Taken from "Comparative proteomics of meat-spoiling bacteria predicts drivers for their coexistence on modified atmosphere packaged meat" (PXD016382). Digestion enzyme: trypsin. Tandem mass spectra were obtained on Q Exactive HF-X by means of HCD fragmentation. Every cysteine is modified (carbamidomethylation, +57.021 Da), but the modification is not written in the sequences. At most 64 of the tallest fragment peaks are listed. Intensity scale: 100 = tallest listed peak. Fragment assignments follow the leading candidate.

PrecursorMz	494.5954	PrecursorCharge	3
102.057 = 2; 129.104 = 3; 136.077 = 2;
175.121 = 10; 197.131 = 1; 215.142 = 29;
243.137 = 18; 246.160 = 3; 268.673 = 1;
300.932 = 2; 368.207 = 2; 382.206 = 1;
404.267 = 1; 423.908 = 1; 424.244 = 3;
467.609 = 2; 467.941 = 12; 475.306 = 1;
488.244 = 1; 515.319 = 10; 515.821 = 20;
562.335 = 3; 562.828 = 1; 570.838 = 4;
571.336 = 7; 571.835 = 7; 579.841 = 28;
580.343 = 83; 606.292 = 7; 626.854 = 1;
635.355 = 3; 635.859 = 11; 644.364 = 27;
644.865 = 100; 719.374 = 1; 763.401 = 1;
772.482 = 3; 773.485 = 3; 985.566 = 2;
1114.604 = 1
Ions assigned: imm(Y) = 136.077; y1 = 175.121; y2 = 246.160; b6++ = 382.206; y6 = 606.292; y7 = 719.374; b6 = 763.401
Sequence: KRPAM[+15.9949]YIGSTDAR (90%)
Modifications: oxidation on M5
Formula: C62H104N20O20S
Theoretical neutral mass: 1480.7456 Da
Mass error: +12.6 ppm
Share of listed intensity explained: 6%
Source protein: DNA topoisomerase 4 subunit B (parE, A0A1D2L0P2)
Residues the ladder does not order: K1-Y6, G8-D11